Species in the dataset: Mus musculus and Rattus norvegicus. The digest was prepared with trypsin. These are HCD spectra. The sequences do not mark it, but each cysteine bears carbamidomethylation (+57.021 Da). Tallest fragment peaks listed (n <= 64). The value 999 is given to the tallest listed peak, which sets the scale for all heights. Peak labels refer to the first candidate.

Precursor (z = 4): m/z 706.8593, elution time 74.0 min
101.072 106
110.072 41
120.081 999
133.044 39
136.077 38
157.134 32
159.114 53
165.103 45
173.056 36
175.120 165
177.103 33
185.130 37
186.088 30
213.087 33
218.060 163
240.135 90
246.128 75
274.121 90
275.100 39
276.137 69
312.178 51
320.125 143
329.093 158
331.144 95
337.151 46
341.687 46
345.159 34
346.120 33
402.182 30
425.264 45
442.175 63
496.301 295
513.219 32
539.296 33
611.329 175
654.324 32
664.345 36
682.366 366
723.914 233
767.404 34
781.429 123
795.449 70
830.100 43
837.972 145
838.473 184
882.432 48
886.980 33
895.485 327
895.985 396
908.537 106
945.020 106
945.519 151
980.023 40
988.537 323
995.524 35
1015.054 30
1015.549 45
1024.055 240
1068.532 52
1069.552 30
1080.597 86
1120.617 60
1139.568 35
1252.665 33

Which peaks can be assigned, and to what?
175.120 -> y1 +R | 312.178 -> y2 +H | 425.264 -> y3 +L | 496.301 -> y4 +A | 611.329 -> y5 +D | 682.366 -> y6 +A | 341.687 -> y6^2+ | 795.449 -> y7 +I | 908.537 -> y8 +L | 1120.617 -> y10 +PD | 723.914 -> y13^2+ +GRL | 781.429 -> y14^2+ +N[Deamidated] | 837.972 -> y15^2+ +L | 895.485 -> y16^2+ +D | 945.020 -> y17^2+ +V | 988.537 -> y18^2+ +S | 1024.055 -> y19^2+ +A | 1080.597 -> y20^2+ +L | 173.056 -> b2 +DG | 320.125 -> b3 +F | 886.980 -> y16-17^2+ | 980.023 -> y18-17^2+ | 1015.054 -> y19-18^2+ | 1015.549 -> y19-17^2+ | 157.134 -> internal LA-28 | 185.130 -> internal LA | 186.088 -> internal QG | 213.087 -> internal PD | 218.060 -> internal GC | 246.128 -> internal CL-28 | 274.121 -> internal CL | 276.137 -> internal FQ | 331.144 -> internal GCL | 345.159 -> internal CLA | 346.120 -> internal QGC | 402.182 -> internal GCLA | 101.072 -> Q immonium | 110.072 -> H immonium | 120.081 -> F immonium | 133.044 -> C(cam) immonium | 838.473 -> y15^2+ iso1 | 895.985 -> y16^2+ iso1 | 945.519 -> y17^2+ iso1

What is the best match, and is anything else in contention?
DGFQGCLASVDLN[Deamidated]GRLPDLIADALHR, high, 99%

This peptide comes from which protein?
Neurexin-2 (Nrxn2, E9Q7X7, Mus musculus), residues 1060 to 1085 (shared; other genes: 3).

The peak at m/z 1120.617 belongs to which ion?
The peak at m/z 1120.617 is y10: the last 10 residues (PDLIADALHR), charge 1+.

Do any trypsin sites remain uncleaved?
After R15; 1 in total.